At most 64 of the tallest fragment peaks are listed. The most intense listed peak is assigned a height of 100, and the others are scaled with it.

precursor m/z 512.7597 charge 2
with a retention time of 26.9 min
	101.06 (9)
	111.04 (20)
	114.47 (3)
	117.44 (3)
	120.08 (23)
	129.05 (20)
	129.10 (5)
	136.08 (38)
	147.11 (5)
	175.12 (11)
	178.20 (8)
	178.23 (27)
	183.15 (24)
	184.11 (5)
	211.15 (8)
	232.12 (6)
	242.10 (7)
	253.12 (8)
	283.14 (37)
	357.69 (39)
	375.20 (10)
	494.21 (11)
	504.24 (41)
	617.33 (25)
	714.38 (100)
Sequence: FYPIEAER
Estimated probability: 0.99
Monoisotopic mass: 1023.5025 Da
Precursor mass error: +2.2 ppm
Matched intensity: 72%
Source protein: Uncharacterized protein (I4F81_004454, A0ACC3BVW0)
Residues: 159-166
Precursor neutral mass: 1023.505 Da
Order taken from the database: F1-Y2, A6-E7
Annotated peaks: y6 (714.38), y4 (504.24), y6(2+) (357.69), imm Y (136.08), a2 (283.14), y5 (617.33), int PI-28 (183.15), imm F (120.08), y1 (175.12), y3 (375.20), int PI (211.15)

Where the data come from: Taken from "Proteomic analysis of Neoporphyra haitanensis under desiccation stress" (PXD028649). In terms of species, the sample is from Pyropia haitanensis. Sample details: material: thalli; treatment: hydrated (control). Enzyme used for proteolysis: trypsin. Instrument = Orbitrap Fusion Lumos; fragmentation = HCD.